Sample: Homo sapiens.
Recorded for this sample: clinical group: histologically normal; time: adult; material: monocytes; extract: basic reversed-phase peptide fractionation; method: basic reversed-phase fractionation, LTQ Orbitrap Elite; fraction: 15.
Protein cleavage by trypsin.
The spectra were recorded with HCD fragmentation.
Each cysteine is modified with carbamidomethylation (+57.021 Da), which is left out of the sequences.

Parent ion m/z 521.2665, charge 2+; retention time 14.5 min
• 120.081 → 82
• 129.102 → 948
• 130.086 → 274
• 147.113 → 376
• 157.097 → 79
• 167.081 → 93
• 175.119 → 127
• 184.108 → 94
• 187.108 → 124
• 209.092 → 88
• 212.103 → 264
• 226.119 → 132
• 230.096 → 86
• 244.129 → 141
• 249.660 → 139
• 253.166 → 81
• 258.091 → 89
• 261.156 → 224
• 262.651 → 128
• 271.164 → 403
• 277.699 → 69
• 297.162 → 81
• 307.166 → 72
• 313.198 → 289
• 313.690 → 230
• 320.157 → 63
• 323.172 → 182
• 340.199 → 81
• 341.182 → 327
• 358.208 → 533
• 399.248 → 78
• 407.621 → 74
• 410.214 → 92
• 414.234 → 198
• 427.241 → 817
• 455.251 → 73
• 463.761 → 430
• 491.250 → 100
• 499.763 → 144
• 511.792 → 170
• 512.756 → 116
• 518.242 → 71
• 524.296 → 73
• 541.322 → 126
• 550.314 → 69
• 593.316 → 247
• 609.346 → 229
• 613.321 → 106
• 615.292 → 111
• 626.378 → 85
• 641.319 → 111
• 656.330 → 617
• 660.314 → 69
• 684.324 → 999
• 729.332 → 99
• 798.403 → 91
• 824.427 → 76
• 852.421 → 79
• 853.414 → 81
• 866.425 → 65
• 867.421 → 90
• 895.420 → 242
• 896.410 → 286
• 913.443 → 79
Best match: (+43.01)-LRNPCPNK
Reliability: 0.99
Chemical formula: C42H72N16O13S | Precursor error: -0.1 ppm | Cleavages seen: 7 of 7 | Protein: Integrin beta-2 (ITGB2, P05107) | Protein's organism: Homo sapiens | Measured neutral mass: 1040.518 Da | Order not shown by the fragments: none
Annotated peaks: a1 at 129.102; y1-NH3 at 130.086; y1 at 147.113; b1 at 157.097; internal NP-CO at 184.108; internal NP at 212.103; internal PC-CO at 230.096; y2-NH3 at 244.129; internal PC at 258.091; y2 at 261.156; b4++ at 262.651; b2 at 313.198; y3-H2O at 340.199; y3-NH3 at 341.182; y3 at 358.208; a3 at 399.248; b3-NH3 at 410.214; b3 at 427.241; parent-NH3++ at 512.756; y4 at 518.242; b4 at 524.296; y5 at 615.292; a5 at 656.330; b5 at 684.324; y6 at 729.332; a7 at 867.421; b7 at 895.420